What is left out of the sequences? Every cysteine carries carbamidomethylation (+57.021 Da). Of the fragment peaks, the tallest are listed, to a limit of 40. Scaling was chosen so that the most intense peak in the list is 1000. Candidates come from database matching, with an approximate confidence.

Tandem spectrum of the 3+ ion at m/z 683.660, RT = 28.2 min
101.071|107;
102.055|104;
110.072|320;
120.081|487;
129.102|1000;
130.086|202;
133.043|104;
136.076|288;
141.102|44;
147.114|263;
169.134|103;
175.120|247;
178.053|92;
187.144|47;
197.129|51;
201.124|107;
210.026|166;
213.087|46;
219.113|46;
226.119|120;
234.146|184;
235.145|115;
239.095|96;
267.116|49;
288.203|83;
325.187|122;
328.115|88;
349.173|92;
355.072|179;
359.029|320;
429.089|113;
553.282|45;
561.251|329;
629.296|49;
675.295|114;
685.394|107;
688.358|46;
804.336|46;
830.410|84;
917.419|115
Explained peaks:
  147.114 y1
  234.146 y2
  349.173 y3
  561.251 y5
  675.295 y6
  804.336 y7
  917.419 y8
  629.296 b5
  129.102 y1-18
  130.086 y1-17
  328.115 internal PDD
  101.071 imm Q
  102.055 imm E
  110.072 imm H
  120.081 imm F
Putative IDs:
- FKESHFQEVLENPDDSK (confidence 0.99)
Mods: none | Chemical formula: C90H133N23O32 | Explained intensity: 55% | Bonds covered: 8 of 16 | Neutral mass: 2047.958 Da | Order not shown by the fragments: F1-H5, F6-V9, P13-D14

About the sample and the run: Sample origin: Homo sapiens. Sample details: material: ejaculated spermatozoa. Protein cleavage by trypsin. Fragmentation: HCD.